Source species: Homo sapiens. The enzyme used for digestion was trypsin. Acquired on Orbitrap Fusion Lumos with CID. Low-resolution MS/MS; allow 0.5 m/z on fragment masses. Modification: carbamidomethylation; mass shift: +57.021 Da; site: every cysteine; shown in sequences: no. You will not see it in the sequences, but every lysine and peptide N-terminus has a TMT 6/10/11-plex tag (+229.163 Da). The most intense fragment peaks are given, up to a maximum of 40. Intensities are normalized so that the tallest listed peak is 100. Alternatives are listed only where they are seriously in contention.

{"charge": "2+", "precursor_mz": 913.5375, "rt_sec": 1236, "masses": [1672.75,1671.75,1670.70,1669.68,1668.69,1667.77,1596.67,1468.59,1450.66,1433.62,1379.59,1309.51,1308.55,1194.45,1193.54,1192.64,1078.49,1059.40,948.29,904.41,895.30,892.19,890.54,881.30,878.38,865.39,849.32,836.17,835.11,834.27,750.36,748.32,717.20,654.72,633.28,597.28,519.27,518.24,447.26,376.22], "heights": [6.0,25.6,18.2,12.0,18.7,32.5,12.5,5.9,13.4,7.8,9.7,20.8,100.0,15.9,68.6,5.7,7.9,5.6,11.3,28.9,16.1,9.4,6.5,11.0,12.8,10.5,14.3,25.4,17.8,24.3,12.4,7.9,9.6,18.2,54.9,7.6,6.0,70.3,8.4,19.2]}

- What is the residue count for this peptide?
  10 residues long.

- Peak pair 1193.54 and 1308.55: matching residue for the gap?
  The spacing comes out at 115.01. That corresponds to aspartate (D), residue mass 115.03.

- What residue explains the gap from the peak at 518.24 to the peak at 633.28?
  It works out to 115.04, which fits aspartate (D) (residue mass 115.03).

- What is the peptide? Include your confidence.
  YKQSLDDAAK
ID confidence: 0.99

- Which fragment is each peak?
    376.22 y1
  447.26 y2
  518.24 y3
  633.28 y4
  748.32 y5
  750.36 b2
  878.38 b3
  1078.49 b5
  1193.54 b6
  597.28 b6(2+)
  1308.55 b7
  654.72 b7(2+)
  1379.59 b8
  1450.66 b9
  1059.40 y8-NH3
  948.29 y7 or b4-NH3
  904.41 p-H2O(2+)
  519.27 y3 isotope
  1194.45 b6 isotope
  1309.51 b7 isotope

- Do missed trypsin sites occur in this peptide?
  1, C-terminal to K2.

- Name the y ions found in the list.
  y1, y2, y3, y4 and y5.

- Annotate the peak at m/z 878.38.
  Assignment for m/z 878.38: b3, i.e. the first 3 residues (YKQ), charge 1+.